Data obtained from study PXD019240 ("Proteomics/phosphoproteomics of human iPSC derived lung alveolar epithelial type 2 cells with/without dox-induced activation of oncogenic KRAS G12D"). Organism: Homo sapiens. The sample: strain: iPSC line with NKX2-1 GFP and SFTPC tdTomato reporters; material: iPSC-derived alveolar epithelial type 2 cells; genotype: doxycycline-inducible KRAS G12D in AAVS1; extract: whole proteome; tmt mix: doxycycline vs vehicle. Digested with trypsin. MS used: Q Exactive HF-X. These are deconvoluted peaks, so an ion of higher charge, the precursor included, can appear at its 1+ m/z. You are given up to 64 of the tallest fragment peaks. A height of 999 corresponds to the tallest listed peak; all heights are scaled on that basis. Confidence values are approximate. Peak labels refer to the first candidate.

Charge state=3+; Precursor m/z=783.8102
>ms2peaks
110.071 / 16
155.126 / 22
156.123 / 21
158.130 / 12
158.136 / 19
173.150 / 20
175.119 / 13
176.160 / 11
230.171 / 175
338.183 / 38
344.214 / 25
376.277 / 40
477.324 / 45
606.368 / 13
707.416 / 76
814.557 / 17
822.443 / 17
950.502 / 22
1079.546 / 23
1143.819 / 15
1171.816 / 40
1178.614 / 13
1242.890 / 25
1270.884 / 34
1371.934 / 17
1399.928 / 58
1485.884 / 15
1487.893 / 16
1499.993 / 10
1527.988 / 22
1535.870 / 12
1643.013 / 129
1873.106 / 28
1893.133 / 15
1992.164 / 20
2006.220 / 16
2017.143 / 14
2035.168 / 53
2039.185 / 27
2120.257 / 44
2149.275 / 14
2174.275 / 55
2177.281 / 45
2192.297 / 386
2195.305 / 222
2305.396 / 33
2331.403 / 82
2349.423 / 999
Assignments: 230.171: whole tag, 344.214: b1, 376.277: y1, 477.324: y2, 606.368: y3, 707.416: y4, 814.557: b3, 822.443: y5, 950.502: y6, 1079.546: y7, 1143.819: a4, 1171.816: b4, 1178.614: y8, 1242.890: a5, 1270.884: b5, 1371.934: a6, 1399.928: b6, 1499.993: a7, 1527.988: b7, 1535.870: y9, 1643.013: b8, 1873.106: b10, 1893.133: y10, 2006.220: y11, 2349.423: prec
Likeliest peptide: [TMT6plex]-NLK[TMT6plex]K[TMT6plex]VEQDTETK[TMT6plex]
Estimated probability: 99%
Precursor error: +0.1 ppm
Bond coverage: 11 of 11
From protein: Insulin-like growth factor 2 mRNA-binding protein 1 (IGF2BP1, Q9NZI8)
Location: 298-309
Species: Homo sapiens
Observed mass: 2348.409 Da
Residues the ladder does not order: none